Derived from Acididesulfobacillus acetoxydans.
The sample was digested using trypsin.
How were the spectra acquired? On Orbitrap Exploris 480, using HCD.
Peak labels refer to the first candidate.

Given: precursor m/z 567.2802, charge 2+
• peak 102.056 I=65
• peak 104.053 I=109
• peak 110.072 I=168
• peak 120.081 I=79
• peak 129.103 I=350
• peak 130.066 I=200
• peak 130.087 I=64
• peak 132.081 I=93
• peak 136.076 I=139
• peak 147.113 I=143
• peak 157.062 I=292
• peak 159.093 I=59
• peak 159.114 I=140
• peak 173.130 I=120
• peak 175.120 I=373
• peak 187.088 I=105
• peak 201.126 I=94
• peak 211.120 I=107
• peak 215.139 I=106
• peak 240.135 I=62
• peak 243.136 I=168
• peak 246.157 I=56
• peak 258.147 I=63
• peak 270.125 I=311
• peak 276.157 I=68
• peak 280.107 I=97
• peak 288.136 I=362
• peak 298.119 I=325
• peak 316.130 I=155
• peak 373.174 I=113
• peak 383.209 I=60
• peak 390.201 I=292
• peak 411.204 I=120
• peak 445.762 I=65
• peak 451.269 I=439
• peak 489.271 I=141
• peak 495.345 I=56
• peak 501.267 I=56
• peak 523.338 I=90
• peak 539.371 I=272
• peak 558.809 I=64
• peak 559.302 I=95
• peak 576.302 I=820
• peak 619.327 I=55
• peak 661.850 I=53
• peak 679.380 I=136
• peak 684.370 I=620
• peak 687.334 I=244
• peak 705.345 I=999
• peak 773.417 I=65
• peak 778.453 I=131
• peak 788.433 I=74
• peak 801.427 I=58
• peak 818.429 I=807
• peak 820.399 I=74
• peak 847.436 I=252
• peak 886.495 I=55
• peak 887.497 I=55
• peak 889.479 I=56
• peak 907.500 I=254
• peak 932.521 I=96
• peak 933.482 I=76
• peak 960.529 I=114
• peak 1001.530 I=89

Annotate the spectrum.
147.11 (y1); 276.16 (y2); 390.20 (y3); 489.27 (y4); 576.30 (y5); 705.35 (y6); 818.43 (y7); 316.13 (b2); 129.10 (y1-H2O); 130.09 (y1-NH3); 258.15 (y2-H2O); 373.17 (y3-NH3); 687.33 (y6-H2O); 298.12 (b2-H2O); 411.20 (b3-H2O); 102.06 (a1); 288.14 (a2); 215.14 (internal LE-CO); 243.14 (internal LE); 159.09 (imm(W))

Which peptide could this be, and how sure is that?
EWLESVNEK
Match confidence: firm
Could also be: none

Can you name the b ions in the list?
b2.

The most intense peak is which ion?
The m/z 705.345 peak is y6, meaning the last 6 residues (ESVNEK), charge 1+.

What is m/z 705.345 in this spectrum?
m/z 705.345 is identified as y6, representing the last 6 residues (ESVNEK), charge 1+.

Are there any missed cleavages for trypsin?
No missed sites.